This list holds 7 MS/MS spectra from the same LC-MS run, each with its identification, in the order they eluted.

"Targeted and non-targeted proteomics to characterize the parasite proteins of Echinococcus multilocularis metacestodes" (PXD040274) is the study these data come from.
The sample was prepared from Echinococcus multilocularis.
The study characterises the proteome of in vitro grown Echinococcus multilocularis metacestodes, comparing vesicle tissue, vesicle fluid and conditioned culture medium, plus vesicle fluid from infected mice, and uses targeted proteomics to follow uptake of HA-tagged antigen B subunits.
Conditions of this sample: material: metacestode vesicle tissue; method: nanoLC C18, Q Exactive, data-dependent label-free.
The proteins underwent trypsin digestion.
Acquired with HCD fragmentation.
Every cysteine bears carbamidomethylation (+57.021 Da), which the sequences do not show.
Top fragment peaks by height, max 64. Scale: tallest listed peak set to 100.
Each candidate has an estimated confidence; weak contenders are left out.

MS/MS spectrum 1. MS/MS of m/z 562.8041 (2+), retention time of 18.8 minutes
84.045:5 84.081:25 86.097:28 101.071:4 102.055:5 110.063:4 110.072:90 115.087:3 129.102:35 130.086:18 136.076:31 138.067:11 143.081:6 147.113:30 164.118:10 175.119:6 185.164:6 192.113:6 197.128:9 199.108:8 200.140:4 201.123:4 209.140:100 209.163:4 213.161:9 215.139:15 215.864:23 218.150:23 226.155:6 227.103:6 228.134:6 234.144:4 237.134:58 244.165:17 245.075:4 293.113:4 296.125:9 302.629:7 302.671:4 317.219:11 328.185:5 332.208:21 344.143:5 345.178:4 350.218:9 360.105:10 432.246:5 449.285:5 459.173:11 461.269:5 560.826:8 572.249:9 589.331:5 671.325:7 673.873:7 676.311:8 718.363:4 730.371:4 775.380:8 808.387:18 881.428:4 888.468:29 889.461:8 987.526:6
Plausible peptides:
  HVLVDEDVAK	90%
Chemical formula: C49H81N13O17 | Precursor error: +5.6 ppm
Assignments: 84.045 (imm. E-H2O) | 84.081 (imm. K-NH3) | 86.097 (imm. L/I) | 102.055 (imm. E) | 110.072 (imm. H) | 129.102 (y1-H2O) | 130.086 (y1-NH3) | 147.113 (y1) | 185.164 (int. VL-CO) | 200.140 (y2-H2O) | 201.123 (y2-NH3) | 209.140 (a2) | 213.161 (int. VL) | 218.150 (y2) | 237.134 (b2) | 245.075 (int. DE) | 317.219 (y3) | 328.185 (int. LVD) | 332.208 (b3-H2O) | 344.143 (int. VDE) | 350.218 (b3) | 360.105 (int. DED) | 432.246 (y4) | 449.285 (b4) | 459.173 (int. VDED) | 676.311 (y6) | 775.380 (y7) | 808.387 (b7) | 888.468 (y8) | 987.526 (y9)

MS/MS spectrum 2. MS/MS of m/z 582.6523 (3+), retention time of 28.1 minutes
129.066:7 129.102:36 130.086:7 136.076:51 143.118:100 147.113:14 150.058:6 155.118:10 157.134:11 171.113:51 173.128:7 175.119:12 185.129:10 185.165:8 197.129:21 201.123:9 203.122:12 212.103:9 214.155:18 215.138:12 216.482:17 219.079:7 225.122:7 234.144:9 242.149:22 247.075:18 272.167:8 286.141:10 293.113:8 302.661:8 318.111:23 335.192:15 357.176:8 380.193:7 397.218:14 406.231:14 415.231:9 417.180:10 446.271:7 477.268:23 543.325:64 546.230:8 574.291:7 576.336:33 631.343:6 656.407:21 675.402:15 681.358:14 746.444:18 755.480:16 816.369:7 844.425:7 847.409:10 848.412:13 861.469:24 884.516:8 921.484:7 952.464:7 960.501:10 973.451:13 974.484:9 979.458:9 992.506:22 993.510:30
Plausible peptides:
  QILQTDYEVLPNGKK	99%
Chemical formula: C78H128N20O25 | Precursor error: -0.5 ppm
Assignments: 129.102 (y1-H2O) | 130.086 (y1-NH3) | 136.076 (imm. Y) | 147.113 (y1) | 214.155 (a2) | 225.122 (b2-NH3) | 242.149 (b2) | 272.167 (y5^2+) | 397.218 (int. PNGK) | 446.271 (y4) | 543.325 (y5) | 656.407 (y6) | 681.358 (b6-H2O) | 755.480 (y7) | 844.425 (b7-H2O) | 884.516 (y8) | 973.451 (b8-H2O)
Likely interfering peptide: AVMDAVVAATSK (2+), giving 171.113 (b2) | 234.144 (y2) | 335.192 (y3) | 406.231 (y4) | 417.180 (b4) | 477.268 (y5) | 576.336 (y6) | 675.402 (y7) | 746.444 (y8) | 861.469 (y9) | 992.506 (y10)

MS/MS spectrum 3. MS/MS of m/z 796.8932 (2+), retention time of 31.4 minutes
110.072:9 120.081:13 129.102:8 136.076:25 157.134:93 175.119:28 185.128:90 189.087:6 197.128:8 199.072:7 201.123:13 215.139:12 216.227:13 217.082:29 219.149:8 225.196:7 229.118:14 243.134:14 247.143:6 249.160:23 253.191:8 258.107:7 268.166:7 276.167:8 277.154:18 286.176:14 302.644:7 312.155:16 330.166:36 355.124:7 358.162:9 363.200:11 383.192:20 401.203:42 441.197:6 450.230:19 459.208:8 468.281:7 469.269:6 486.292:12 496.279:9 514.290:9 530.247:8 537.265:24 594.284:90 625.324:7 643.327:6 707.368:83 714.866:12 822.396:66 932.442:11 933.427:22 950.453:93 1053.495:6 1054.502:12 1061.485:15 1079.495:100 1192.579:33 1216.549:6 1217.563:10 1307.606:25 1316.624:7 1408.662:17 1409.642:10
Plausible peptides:
  ALTDLEQDLGSSSTR	99%
Chemical formula: C64H109N19O28 | Precursor error: +1.8 ppm
Assignments: 157.134 (a2) | 175.119 (y1) | 185.128 (b2) | 189.087 (int. ST) | 197.128 (int. LT-H2O) | 199.072 (int. TD-H2O) | 201.123 (int. DL-CO) | 215.139 (int. LT) | 217.082 (int. TD) | 229.118 (int. DL) | 243.134 (int. LE) | 258.107 (int. EQ) | 268.166 (b3-H2O) | 276.167 (y2) | 286.176 (b3) | 312.155 (int. LTD-H2O) | 330.166 (int. LTD) | 358.162 (int. DLE) | 363.200 (y3) | 383.192 (b4-H2O) | 401.203 (b4) | 450.230 (y4) | 459.208 (int. TDLE) | 486.292 (a5) | 496.279 (b5-H2O) | 514.290 (b5) | 537.265 (y5) | 594.284 (y6) | 625.324 (b6-H2O) | 643.327 (b6) | 707.368 (y7) | 822.396 (y8) | 932.442 (y9-H2O) | 933.427 (y9-NH3) | 950.453 (y9) | 1061.485 (y10-H2O) | 1079.495 (y10) | 1192.579 (y11) | 1307.606 (y12) | 1408.662 (y13)

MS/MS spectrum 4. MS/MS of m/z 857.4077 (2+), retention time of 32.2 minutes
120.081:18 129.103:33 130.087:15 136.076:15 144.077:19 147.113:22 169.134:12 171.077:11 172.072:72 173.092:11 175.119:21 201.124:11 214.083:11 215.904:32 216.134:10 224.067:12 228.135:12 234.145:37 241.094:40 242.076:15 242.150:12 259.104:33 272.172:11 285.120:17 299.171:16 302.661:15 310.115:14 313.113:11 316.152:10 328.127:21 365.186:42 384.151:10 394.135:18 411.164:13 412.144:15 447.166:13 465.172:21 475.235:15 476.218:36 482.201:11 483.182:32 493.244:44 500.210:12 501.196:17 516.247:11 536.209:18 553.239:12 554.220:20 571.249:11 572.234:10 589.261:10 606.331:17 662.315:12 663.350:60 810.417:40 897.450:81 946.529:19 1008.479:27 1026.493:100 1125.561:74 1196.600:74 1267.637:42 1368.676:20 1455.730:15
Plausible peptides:
  NGSSTAAVESFGLQMSK	99%
Chemical formula: C71H116N20O27S | Precursor error: -1.8 ppm
Assignments: 120.081 (imm. F) | 129.103 (y1-H2O) | 130.087 (y1-NH3) | 144.077 (a2) | 147.113 (y1) | 172.072 (b2) | 173.092 (int. TA) | 216.134 (y2-H2O) | 234.145 (y2) | 241.094 (b3-H2O) | 242.076 (b3-NH3) | 242.150 (int. LQ) | 259.104 (b3) | 299.171 (int. GLQ) | 316.152 (int. VES) | 328.127 (b4-H2O) | 365.186 (y3) | 475.235 (y4-H2O) | 476.218 (y4-NH3) | 493.244 (y4) | 500.210 (b6-H2O) | 501.196 (b6-NH3) | 571.249 (b7-H2O) | 572.234 (b7-NH3) | 589.261 (b7) | 606.331 (y5) | 663.350 (y6) | 810.417 (y7) | 897.450 (y8) | 1008.479 (y9-H2O) | 1026.493 (y9) | 1125.561 (y10) | 1196.600 (y11) | 1267.637 (y12) | 1368.676 (y13)

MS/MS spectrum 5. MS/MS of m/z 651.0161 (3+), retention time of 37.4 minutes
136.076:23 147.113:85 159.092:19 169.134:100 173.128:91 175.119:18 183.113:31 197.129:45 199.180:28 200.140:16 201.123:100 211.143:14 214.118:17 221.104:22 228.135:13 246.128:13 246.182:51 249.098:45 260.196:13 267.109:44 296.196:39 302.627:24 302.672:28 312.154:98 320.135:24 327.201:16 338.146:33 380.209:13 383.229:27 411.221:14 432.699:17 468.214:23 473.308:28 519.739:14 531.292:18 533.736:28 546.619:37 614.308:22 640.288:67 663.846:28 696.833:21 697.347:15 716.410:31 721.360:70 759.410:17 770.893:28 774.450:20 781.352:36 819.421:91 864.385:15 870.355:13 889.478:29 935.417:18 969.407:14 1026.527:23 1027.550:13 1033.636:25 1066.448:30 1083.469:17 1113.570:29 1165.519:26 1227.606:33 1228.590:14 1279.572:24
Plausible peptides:
  LSIPVDVNSHDAMVNLVK	99%
Chemical formula: C85H143N23O27S | Precursor error: +1.0 ppm
Assignments: 147.113 (y1) | 173.128 (a2) | 183.113 (b2-H2O) | 201.123 (b2) | 246.182 (y2) | 296.196 (b3-H2O) | 312.154 (int. PVD) | 327.201 (int. VNL) | 411.221 (int. PVDV) | 473.308 (y4) | 546.619 (y15^3+) | 614.308 (y11^2+) | 663.846 (y12^2+) | 721.360 (y13^2+) | 770.893 (y14^2+) | 774.450 (y7) | 819.421 (y15^2+) | 889.478 (y8) | 1026.527 (y9) | 1113.570 (y10) | 1227.606 (y11)

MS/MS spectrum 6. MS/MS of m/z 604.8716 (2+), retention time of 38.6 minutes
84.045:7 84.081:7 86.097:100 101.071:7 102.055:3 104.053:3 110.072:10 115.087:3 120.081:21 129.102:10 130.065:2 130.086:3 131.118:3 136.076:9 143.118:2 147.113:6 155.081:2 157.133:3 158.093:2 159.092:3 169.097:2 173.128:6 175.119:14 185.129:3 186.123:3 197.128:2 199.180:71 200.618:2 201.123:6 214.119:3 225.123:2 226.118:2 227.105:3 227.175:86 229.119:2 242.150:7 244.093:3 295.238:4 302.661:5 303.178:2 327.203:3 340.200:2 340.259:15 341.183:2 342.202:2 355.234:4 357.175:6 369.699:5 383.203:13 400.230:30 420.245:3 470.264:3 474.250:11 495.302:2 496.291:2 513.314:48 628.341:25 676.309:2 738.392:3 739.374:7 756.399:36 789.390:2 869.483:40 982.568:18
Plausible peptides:
  LLILQDLPGAR	99%
Chemical formula: C55H97N15O15 | Precursor error: -0.2 ppm
Assignments: 84.045 (imm. Q-NH3) | 86.097 (imm. L/I) | 101.071 (imm. Q) | 155.081 (int. PG) | 158.093 (y1-NH3) | 175.119 (y1) | 199.180 (a2) | 201.123 (int. DL-CO) | 226.118 (int. PGA) | 227.175 (b2) | 229.119 (int. DL) | 242.150 (int. LQ) | 244.093 (int. QD) | 303.178 (y3) | 340.259 (b3) | 355.234 (int. ILQ) | 357.175 (int. LQD) | 369.699 (y7-H2O^2+) | 383.203 (y4-NH3) | 400.230 (y4) | 470.264 (int. ILQD) | 496.291 (y5-NH3) | 513.314 (y5) | 628.341 (y6) | 738.392 (y7-H2O) | 739.374 (y7-NH3) | 756.399 (y7) | 869.483 (y8) | 982.568 (y9)

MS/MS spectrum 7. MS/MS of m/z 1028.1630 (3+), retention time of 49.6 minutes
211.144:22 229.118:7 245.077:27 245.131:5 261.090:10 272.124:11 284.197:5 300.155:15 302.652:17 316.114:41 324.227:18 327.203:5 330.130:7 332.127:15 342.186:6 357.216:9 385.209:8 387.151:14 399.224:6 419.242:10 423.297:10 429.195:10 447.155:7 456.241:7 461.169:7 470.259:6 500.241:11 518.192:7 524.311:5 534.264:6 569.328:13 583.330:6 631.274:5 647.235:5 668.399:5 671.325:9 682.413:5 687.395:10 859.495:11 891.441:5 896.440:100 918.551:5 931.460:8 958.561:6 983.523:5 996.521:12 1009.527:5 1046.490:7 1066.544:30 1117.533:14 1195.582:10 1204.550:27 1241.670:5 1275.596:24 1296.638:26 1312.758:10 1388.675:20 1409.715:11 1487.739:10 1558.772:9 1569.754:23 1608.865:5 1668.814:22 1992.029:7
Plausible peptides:
  AIDEAMEAEMPLIVCITEGIPQHDMIR	99%
Chemical formula: C131H216N34O43S4 | Precursor error: +0.9 ppm
Assignments: 300.155 (b3) | 316.114 (int. DEA) | 324.227 (int. PLI) | 330.130 (int. EAE) | 332.127 (int. EAM) | 342.186 (int. MPL) | 419.242 (y3) | 423.297 (int. PLIV) | 429.195 (b4) | 447.155 (int. DEAM) | 461.169 (int. EAME) | 500.241 (b5) | 534.264 (y4) | 583.330 (int. PLIVC) | 631.274 (b6) | 671.325 (y5) | 891.441 (y15^2+) | 896.440 (y7) | 996.521 (y17^2+) | 1009.527 (y8) | 1066.544 (y9) | 1195.582 (y10) | 1296.638 (y11) | 1409.715 (y12) | 1569.754 (y13) | 1668.814 (y14) | 1992.029 (y17)